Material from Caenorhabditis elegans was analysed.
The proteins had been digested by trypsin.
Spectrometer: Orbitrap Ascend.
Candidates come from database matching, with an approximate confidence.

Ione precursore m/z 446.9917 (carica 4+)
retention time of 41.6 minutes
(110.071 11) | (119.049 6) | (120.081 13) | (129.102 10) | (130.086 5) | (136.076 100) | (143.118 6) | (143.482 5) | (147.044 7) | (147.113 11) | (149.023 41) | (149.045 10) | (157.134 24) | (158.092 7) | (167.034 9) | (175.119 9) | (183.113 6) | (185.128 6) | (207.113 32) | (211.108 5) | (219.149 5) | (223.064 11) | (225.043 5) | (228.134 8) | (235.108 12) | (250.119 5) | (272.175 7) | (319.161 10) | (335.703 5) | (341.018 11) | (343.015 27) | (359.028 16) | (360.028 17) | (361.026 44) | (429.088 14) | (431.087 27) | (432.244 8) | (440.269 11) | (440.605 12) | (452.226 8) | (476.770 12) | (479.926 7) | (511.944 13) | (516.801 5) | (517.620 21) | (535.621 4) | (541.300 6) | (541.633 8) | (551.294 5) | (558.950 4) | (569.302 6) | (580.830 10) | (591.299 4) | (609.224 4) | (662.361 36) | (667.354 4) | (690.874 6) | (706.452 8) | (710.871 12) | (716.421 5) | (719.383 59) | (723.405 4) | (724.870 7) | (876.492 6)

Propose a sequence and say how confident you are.
YALNYQRPPLHID[+57.0215]K
ID confidence: 90%

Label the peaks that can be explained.
* 147.11 = y1
* 319.16 = y2
* 432.24 = y3
* 569.30 = y4
* 228.13 = y5 3+
* 876.49 = y7
* 516.80 = y8 2+
* 580.83 = y9 2+
* 662.36 = y10 2+
* 719.38 = y11 2+
* 479.93 = y11 3+
* 517.62 = y12 3+
* 541.30 = y13 3+
* 235.11 = b2
* 129.10 = y1-H2O
* 130.09 = y1-NH3
* 551.29 = y4-H2O
* 710.87 = y11-NH3 2+
* 207.11 = a2
* 157.13 = AL-CO internal
* 185.13 = AL internal
* 110.07 = imm. H
* 136.08 = imm. Y
* 541.63 = y13 3+ isotope

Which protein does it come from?
Mitotic chromosome and X-chromosome-associated protein mix-1 (mix-1, Q09591), residues 507 to 520.

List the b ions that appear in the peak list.
b2.

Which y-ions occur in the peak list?
y1, y2, y3, y4, y5, y7, y8, y9, y10, y11, y12 and y13.